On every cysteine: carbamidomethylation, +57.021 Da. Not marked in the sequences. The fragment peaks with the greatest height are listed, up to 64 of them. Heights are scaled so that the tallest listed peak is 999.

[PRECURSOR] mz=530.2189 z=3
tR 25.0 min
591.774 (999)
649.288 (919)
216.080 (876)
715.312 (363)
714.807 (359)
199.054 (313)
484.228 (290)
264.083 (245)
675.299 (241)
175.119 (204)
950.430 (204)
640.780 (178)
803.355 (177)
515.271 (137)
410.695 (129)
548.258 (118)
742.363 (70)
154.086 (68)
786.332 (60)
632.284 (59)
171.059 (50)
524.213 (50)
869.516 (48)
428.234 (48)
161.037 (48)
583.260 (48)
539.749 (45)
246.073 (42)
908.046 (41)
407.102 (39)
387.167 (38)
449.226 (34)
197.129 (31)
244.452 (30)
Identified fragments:
- 175.119: y1
- 410.695: y6(2+)
- 484.228: y7(2+)
- 548.258: y8(2+)
- 591.774: y9(2+)
- 649.288: y10(2+)
- 714.807: y11(2+)
- 407.102: b3
- 428.234: y3-17
- 515.271: y4-17
- 675.299: y5-17
- 803.355: y6-17
- 950.430: y7-17
- 539.749: y8-17(2+)
- 583.260: y9-17(2+)
- 640.780: y10-17(2+)
- 264.083: a2
- 524.213: precursor-18(3+)
- 715.312: y11(2+) 13C
Candidate peptides:
- CMDSQFQCSNRR: confident
Mods: only the fixed ones; Precursor mass error: +0.5 ppm; Intensity explained: 73%; Bonds covered: 7 of 11; Source protein: Complement factor H (LOC106599177, A0A1S3R0V0); Taxon: Salmo salar; Measured neutral mass: 1587.635 Da; Order taken from the database: Q7-R11

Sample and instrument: Sample organism: Salmo salar. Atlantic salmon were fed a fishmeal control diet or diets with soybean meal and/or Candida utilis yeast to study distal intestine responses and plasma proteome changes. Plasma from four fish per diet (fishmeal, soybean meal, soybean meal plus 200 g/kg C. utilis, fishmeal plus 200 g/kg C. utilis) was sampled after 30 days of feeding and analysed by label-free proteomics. Plasma diluted to 40 µg protein, in-solution trypsin digestion, ZipTip C18 cleanup; nanoLC on 50 cm Acclaim PepMap C18 coupled to Q Exactive, DDA top-10 HCD, label-free MS1 quantification with MaxQuant. Sample details: material: blood plasma. Digestion protease: trypsin. Measurements were performed with Q Exactive as the instrument.